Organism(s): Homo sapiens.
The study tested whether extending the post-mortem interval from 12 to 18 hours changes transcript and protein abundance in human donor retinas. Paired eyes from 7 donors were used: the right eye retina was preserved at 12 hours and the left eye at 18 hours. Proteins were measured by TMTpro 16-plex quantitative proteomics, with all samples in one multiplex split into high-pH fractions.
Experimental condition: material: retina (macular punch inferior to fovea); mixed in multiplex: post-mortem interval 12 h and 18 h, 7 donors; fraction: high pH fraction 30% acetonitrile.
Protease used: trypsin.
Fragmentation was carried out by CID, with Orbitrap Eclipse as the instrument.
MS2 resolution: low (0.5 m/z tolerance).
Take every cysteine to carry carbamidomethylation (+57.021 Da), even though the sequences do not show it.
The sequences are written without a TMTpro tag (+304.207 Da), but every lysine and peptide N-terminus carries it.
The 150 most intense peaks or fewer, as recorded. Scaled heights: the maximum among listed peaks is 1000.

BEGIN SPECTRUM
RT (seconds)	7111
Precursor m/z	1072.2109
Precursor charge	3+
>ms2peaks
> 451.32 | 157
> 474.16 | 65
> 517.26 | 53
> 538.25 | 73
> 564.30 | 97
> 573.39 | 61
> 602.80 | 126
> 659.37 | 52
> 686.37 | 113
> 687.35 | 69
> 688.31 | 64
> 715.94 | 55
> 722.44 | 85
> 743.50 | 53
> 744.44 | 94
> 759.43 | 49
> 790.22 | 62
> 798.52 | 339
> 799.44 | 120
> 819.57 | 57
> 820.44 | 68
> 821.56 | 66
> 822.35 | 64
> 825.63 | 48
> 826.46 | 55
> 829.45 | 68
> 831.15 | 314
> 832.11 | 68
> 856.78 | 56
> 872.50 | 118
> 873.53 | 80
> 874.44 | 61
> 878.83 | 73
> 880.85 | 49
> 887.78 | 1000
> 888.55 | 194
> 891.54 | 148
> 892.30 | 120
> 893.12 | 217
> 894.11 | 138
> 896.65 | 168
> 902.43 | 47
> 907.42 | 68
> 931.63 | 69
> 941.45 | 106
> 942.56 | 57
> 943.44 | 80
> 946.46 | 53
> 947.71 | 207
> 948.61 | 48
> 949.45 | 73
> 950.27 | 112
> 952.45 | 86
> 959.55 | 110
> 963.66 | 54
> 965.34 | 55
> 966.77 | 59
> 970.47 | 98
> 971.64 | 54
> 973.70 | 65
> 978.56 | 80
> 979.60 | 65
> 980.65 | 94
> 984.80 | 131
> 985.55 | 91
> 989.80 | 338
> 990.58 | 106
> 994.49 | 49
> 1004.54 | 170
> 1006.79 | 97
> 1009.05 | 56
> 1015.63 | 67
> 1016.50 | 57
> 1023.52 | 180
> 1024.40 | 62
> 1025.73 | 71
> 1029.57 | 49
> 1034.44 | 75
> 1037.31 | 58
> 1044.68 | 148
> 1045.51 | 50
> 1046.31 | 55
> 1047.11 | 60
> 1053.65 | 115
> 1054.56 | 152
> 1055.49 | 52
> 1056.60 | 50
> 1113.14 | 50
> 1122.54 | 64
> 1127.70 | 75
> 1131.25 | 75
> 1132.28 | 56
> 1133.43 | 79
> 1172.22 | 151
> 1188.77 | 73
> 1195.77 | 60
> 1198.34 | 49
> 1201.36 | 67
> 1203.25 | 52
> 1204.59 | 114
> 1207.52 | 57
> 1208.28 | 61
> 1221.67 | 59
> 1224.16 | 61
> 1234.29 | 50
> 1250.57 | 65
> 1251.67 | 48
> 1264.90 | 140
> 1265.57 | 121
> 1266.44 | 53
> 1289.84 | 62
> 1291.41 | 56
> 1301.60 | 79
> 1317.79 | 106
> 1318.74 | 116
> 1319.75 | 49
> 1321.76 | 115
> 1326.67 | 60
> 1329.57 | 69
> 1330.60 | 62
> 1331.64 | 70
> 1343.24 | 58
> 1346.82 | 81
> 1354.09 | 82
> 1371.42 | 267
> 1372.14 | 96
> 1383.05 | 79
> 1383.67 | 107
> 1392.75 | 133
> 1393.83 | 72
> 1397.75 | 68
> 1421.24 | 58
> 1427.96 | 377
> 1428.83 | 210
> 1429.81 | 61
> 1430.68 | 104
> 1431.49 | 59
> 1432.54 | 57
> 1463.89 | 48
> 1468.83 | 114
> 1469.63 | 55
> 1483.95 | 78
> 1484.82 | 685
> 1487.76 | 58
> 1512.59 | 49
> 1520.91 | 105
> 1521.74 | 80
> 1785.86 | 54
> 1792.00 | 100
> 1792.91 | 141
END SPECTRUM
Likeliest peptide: LAQAASLYQFQADANDMEAWLVDALR
Conf.: strong, 90%
PTMs: only the fixed ones; Elemental formula: C137[13C]7H221N35[15N]2O44S; Precursor error: +0.6 ppm; Matched intensity: 15%; Measured neutral mass: 3213.611 Da
Annotation:
474.16 → y(4)
573.39 → y(5)
686.37 → y(6)
872.50 → y(7)
943.44 → y(8)
1318.74 → y(11)
1047.11 → y(18)++
759.43 → b(5)
959.55 → b(7)
1122.54 → b(8)
1250.57 → b(9)
1397.75 → b(10)
1006.79 → b(16)++
1172.22 → b(19)++
1265.57 → b(20)++
1321.76 → b(21)++
1371.42 → b(22)++
1520.91 → b(25)++
1054.56 → y(9)-H2O
873.53 → y(7) M+1
1055.49 → y(9)-H2O M+1
1251.67 → b(9) M+1
1319.75 → y(11) M+1